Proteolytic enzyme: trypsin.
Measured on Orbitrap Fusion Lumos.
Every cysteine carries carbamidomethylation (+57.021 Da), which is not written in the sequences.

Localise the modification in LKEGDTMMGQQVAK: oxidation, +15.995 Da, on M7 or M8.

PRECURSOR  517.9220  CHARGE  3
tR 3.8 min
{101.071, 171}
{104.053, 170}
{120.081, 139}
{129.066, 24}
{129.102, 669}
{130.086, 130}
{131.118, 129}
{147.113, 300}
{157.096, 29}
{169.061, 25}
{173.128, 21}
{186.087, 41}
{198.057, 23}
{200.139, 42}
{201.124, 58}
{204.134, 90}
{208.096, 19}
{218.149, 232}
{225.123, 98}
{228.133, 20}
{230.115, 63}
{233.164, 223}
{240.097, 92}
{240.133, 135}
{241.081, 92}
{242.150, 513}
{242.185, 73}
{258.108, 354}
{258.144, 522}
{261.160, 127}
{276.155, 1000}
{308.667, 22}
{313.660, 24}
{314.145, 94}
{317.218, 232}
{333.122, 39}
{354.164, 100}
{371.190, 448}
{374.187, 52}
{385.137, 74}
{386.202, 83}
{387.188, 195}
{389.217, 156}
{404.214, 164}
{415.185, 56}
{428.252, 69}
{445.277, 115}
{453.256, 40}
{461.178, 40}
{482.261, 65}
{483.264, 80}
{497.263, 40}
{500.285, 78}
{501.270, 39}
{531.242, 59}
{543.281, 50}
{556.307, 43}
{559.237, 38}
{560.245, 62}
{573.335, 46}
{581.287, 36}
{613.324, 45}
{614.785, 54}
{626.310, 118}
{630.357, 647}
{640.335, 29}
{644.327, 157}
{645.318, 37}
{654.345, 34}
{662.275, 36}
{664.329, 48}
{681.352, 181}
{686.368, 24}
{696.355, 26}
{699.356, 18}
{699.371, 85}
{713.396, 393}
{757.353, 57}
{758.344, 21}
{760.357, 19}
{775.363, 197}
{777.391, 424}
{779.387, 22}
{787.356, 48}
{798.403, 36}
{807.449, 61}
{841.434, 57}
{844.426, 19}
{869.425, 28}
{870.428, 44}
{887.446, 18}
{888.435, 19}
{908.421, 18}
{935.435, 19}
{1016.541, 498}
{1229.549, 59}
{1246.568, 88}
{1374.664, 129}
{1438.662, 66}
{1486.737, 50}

The signal assigned to b7 at 775.363 and y7 at 777.391 is compatible with M8 and not with M7. Modification site M8, peptide LKEGDTMM(ox)GQQVAK.

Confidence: very high, 99%
Peak identities: 101.071: imm Q; 104.053: imm M; 129.102: y1-H2O; 130.086: y1-NH3; 147.113: y1; 200.139: y2-H2O; 201.124: y2-NH3; 218.149: y2; 242.185: b2; 313.660: b6-H2O 2+; 314.145: int(GQQ); 317.218: y3; 333.122: int(M(ox)GQ); 428.252: b4; 445.277: y4; 461.178: int(M(ox)GQQ); 543.281: b5; 556.307: y5-NH3; 573.335: y5; 613.324: y6-NH3; 626.310: b6-H2O; 630.357: y6; 644.327: b6; 713.396: y7-CH4SO; 757.353: b7-H2O; 758.344: b7-NH3; 760.357: y7-NH3; 775.363: b7; 777.391: y7; 1246.568: y12-CH4SO; 1374.664: y13-CH4SO; 1438.662: y13